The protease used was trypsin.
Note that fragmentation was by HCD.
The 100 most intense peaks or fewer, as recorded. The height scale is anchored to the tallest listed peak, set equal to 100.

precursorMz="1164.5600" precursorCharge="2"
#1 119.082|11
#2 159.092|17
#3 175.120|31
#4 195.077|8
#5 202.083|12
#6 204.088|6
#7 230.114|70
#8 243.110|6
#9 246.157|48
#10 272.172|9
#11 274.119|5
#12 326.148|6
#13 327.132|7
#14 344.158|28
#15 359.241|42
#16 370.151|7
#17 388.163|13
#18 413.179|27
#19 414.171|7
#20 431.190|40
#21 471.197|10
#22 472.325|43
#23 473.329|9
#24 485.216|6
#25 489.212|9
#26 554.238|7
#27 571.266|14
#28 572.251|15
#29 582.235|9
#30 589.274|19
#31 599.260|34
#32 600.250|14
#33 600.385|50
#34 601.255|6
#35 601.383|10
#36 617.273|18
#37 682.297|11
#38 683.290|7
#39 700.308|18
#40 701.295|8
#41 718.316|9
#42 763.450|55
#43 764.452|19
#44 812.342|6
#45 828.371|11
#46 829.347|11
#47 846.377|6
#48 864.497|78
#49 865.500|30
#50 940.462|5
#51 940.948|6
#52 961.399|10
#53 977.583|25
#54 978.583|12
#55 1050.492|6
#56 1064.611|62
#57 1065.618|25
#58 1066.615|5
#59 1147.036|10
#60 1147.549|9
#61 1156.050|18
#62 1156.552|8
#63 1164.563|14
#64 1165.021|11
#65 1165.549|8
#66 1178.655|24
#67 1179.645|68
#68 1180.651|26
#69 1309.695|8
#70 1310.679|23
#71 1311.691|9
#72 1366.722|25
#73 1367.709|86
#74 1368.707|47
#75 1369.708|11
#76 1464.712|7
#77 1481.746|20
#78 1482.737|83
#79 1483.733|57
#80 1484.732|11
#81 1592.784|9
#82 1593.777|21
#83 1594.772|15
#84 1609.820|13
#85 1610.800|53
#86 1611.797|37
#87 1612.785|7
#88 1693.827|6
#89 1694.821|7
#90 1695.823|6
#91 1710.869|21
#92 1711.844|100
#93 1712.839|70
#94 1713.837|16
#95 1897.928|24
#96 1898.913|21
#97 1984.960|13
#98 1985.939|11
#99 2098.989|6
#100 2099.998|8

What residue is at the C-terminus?
Residue: arginine (R).

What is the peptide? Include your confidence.
#1 TQNSWTQDGMN[Deamidated]SLTYQLLAR: very strong, 99%

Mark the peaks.
imm(W) = 159.092; y1 = 175.120; NS internal = 202.083; b2 = 230.114; QN internal = 243.110; y2 = 246.157; SW internal = 274.119; b3-H2O = 326.148; b3-NH3 = 327.132; b3 = 344.158; y3 = 359.241; NSW-H2O internal = 370.151; NSW internal = 388.163; b4-H2O = 413.179; b4-NH3 = 414.171; b4 = 431.190; y4 = 472.325; y4 isotope = 473.329; NSWT internal = 489.212; a5 = 589.274; b5-H2O = 599.260; b5-NH3 = 600.250; y5 = 600.385; b5-NH3 isotope = 601.255; y5 isotope = 601.383; b5 = 617.273; b6-H2O = 700.308; b6-NH3 = 701.295; b6 = 718.316; y6 = 763.450; y6 isotope = 764.452; b7-H2O = 828.371; b7-NH3 = 829.347; b7 = 846.377; y7 = 864.497; y7 isotope = 865.500; y16-H2O++ = 940.462; y16-NH3++ = 940.948; b8 = 961.399; y8 = 977.583; y8 isotope = 978.583; y9 = 1064.611; y9 isotope = 1065.618; y9 2nd isotope = 1066.615; prec-NH3++ = 1156.050; prec-NH3++ isotope = 1156.552; y10 = 1179.645; y10 isotope = 1180.651; y11 = 1310.679; y11 isotope = 1311.691; y12 = 1367.709; y12 isotope = 1368.707; y12 2nd isotope = 1369.708; y13-H2O = 1464.712; y13 = 1482.737; y13 isotope = 1483.733; y13 2nd isotope = 1484.732; y14-H2O = 1592.784; y14-NH3 = 1593.777; y14-NH3 isotope = 1594.772; y14 = 1610.800; y14 isotope = 1611.797; y15-H2O = 1693.827; y15-NH3 = 1694.821; y15-NH3 isotope = 1695.823; y15 = 1711.844; y15 isotope = 1712.839; y15 2nd isotope = 1713.837; y16 = 1897.928; y17 = 1984.960; y18 = 2098.989; y18 isotope = 2099.998

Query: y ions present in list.
y1, y2, y3, y4, y5, y6, y7, y8, y9, y10, y11, y12, y13, y14, y15, y16, y17 and y18.

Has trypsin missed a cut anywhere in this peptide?
No missed cleavages.